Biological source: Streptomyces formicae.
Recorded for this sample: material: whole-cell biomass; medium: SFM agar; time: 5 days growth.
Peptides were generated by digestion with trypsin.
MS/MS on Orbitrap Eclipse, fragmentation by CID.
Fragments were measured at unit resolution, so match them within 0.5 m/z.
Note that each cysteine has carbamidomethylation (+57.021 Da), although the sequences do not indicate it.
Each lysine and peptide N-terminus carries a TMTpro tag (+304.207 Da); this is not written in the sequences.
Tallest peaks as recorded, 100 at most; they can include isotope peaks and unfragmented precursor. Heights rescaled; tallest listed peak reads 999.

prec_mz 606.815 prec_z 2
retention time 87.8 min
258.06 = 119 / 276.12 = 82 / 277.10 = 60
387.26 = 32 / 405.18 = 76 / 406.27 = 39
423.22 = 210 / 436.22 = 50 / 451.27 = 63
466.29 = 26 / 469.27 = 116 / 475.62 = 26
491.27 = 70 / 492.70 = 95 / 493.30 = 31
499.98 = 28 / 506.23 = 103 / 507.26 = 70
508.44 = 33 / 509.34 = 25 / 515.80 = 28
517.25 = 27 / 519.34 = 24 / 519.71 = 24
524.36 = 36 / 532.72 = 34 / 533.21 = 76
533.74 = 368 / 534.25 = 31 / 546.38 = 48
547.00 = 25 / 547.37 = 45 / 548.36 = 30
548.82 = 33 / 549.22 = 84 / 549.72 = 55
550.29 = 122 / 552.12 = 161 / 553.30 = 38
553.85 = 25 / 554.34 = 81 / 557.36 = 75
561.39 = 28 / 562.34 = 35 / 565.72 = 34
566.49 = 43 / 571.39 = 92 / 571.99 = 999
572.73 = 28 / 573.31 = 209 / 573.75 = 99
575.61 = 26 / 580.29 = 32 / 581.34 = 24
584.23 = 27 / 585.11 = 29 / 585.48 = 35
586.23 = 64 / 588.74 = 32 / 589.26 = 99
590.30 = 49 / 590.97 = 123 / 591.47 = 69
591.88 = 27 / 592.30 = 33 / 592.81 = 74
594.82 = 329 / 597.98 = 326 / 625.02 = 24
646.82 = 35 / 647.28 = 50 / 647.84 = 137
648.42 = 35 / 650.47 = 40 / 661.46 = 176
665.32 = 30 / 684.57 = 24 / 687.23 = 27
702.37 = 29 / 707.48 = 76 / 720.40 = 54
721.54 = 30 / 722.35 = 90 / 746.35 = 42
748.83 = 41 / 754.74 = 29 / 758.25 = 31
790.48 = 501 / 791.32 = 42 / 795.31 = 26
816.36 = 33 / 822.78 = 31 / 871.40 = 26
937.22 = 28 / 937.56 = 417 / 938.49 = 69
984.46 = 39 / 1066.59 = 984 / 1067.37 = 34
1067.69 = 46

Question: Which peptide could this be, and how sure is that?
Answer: WGLEFEQ
Certainty: confident, 99%

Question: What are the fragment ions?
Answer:
y2	276.12
y3	423.22
y4	552.12
y5	665.32
y6	722.35
b1	491.27
b3	661.46
b4	790.48
b5	937.56
b6	1066.59
y2-H2O	258.06
y3-H2O	405.18
p-H2O++	597.98
y4 M+1	553.30
b4 M+1	791.32
b5 M+1	938.49

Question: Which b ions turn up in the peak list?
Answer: b1, b3, b4, b5 and b6.

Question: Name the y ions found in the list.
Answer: y2, y3, y4, y5 and y6.